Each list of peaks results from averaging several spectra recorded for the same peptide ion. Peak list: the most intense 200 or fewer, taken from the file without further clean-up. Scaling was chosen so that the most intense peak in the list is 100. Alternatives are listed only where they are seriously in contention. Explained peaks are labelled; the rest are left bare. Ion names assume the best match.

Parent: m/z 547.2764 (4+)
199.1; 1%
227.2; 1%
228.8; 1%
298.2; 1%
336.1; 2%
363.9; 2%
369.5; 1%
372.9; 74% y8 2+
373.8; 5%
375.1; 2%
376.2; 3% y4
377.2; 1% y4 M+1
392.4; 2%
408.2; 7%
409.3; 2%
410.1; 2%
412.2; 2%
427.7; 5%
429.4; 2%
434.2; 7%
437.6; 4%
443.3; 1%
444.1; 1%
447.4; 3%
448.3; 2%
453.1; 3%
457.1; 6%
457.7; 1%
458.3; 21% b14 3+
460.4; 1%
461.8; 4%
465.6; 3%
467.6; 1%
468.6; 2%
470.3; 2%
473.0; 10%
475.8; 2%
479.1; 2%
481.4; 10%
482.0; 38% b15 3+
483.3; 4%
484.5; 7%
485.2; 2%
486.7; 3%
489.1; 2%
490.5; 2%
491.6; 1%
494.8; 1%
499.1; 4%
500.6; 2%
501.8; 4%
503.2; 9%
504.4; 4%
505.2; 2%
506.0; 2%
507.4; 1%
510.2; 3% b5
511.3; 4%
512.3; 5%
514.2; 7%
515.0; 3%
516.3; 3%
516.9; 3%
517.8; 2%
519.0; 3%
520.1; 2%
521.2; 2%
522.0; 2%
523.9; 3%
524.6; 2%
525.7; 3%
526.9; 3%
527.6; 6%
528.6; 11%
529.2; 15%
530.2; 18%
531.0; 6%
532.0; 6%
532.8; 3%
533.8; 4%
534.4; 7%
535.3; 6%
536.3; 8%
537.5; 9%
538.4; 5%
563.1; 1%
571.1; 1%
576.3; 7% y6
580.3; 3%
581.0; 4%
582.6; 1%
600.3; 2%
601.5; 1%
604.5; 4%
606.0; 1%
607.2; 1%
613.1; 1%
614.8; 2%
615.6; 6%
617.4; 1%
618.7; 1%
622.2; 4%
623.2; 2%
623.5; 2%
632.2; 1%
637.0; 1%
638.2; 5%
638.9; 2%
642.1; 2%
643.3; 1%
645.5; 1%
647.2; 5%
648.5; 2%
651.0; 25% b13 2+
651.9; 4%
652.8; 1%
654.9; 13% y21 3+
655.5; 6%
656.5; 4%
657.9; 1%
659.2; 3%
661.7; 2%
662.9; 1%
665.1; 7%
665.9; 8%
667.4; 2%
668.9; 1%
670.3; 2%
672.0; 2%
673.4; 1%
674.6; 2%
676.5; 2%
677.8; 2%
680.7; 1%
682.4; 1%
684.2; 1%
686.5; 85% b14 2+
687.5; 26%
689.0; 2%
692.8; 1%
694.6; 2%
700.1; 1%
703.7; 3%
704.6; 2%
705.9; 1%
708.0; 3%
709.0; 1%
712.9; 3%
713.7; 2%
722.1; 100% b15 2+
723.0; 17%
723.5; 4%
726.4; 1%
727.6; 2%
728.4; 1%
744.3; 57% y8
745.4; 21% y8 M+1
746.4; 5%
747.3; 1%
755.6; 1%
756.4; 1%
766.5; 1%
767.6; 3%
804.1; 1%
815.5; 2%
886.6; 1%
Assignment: HSDVALPHTEAAAAAPAEATAGK
Chance of being right: 0.99
Runners-up: none found
Bonds covered: 7 of 22
From protein: Regulating synaptic membrane exocytosis protein 1 (Rims1, Q9JIR4)
Residues: 412-434
Taxon: Rattus norvegicus
Order not shown by the fragments: H1-S2, D3-A5, L6-A13, P16-A17, E18-A19, T20-K23

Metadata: Sampled organism(s): Rattus norvegicus. For these spectra the fragmentation method was CID. Fragment masses are of low resolution, good to about 0.5 m/z.